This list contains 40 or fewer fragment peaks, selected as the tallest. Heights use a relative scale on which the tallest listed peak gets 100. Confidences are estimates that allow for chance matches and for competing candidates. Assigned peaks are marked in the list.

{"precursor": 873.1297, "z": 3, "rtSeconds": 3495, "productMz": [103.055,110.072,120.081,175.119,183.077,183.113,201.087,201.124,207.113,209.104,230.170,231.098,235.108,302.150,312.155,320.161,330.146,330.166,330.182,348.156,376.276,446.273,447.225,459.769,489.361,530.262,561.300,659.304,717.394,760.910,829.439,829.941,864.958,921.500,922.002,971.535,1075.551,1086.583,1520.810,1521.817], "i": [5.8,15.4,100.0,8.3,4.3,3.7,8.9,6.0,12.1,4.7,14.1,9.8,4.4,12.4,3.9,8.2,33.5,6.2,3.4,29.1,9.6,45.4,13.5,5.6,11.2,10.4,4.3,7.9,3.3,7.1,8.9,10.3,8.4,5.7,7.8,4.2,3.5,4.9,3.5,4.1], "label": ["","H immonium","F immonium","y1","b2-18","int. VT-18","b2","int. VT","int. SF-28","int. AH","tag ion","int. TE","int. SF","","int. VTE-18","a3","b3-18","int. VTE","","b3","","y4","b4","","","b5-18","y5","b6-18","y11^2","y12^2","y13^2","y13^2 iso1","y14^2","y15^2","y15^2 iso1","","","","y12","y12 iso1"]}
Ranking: {"(ac)-ASFVTEVLAHSGSLEK(tmt)EDLGTR": "99%"}
Modified residues: acetylation on the N-terminus and a TMT 6/10/11-plex tag on K16; Formula: C111[13C]4H186N29[15N]O39; Precursor mass error: +2.9 ppm; Intensity explained: 87%; Backbone bonds with an ion: 11 of 21; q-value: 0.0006; Protein's organism: Mus musculus; Neutral mass: 2616.367 Da; Residues the ladder does not order: A1-S2, T5-V7, G12-E17, L19-T21

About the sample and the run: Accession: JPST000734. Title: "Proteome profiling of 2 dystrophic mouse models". The sample derives from Mus musculus. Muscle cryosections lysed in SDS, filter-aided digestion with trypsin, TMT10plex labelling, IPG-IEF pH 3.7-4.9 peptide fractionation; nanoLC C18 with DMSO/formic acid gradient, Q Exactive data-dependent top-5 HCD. Recorded for this sample: strain: C57BL/6 background; material: tibialis anterior muscle; health: mixed: healthy and Duchenne muscular dystrophy models; time: 16 weeks of age; multiplexed genotypes: wild type, mdx, mdx52 (3 mice each); fraction: IEF fraction 39. The sample was digested using trypsin. The instrument in this experiment was Q Exactive; ions were fragmented by HCD.